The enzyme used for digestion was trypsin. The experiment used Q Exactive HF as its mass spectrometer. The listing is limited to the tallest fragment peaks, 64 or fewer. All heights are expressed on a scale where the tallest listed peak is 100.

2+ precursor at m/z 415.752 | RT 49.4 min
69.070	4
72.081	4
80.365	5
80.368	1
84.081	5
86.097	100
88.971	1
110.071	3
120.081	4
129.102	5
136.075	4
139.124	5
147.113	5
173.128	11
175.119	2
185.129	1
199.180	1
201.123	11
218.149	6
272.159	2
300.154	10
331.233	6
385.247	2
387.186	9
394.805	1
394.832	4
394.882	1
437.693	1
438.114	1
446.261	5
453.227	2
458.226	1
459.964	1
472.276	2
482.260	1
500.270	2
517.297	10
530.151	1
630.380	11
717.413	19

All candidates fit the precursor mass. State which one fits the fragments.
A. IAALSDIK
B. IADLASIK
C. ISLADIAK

Answer: C (ISLADIAK). How many b and y ions match? 3 for A, 4 for B and 10 for C.

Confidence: 99%
Fragment matches: 84.081 [immonium K-NH3] | 86.097 [immonium L/I] | 129.102 [y1-H2O] | 147.113 [y1] | 173.128 [a2] | 185.129 [int LA] | 201.123 [b2] | 218.149 [y2] | 272.159 [int SLA] | 300.154 [int LAD] | 331.233 [y3] | 385.247 [b4] | 387.186 [int SLAD] | 446.261 [y4] | 472.276 [a5] | 482.260 [b5-H2O] | 500.270 [b5] | 517.297 [y5] | 630.380 [y6] | 717.413 [y7]